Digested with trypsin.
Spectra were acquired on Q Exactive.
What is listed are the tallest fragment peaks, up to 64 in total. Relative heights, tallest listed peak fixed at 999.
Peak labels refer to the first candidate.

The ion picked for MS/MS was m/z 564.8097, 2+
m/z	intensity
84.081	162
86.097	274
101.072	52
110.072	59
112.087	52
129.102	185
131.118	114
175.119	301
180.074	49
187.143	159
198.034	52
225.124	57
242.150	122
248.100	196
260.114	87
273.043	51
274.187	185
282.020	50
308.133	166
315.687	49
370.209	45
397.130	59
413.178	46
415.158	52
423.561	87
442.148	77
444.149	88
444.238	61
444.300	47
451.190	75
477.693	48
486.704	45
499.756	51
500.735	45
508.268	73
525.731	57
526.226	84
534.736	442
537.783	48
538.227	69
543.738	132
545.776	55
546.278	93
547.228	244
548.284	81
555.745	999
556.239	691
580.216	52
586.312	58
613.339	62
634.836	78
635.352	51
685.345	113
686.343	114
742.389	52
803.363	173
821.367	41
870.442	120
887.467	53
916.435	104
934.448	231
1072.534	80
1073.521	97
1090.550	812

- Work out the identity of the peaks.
    175.119 y1
  444.300 y3
  315.687 y5++
  887.467 y7
  444.238 y7++
  508.268 y8++
  242.150 b2
  370.209 b3
  613.339 y5-NH3
  742.389 y6-NH3
  870.442 y7-NH3
  499.756 y8-NH3++
  225.124 b2-NH3
  86.097 immonium L/I
  101.072 immonium Q
  112.087 immonium R-NH3

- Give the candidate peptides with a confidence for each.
  LQQEGERIR - 98%

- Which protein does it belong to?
  Transcription initiation factor TFIID subunit 6 (TAF6, P49848, Homo sapiens), residues 396 to 404 (not unique: other genes encoding it, 1).

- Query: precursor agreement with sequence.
  The calculated value is m/z 564.8096, and the resulting error is +0.1 ppm.

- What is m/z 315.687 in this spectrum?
  What appears at m/z 315.687 is y5++, namely the last 5 residues (GERIR), charge 2+.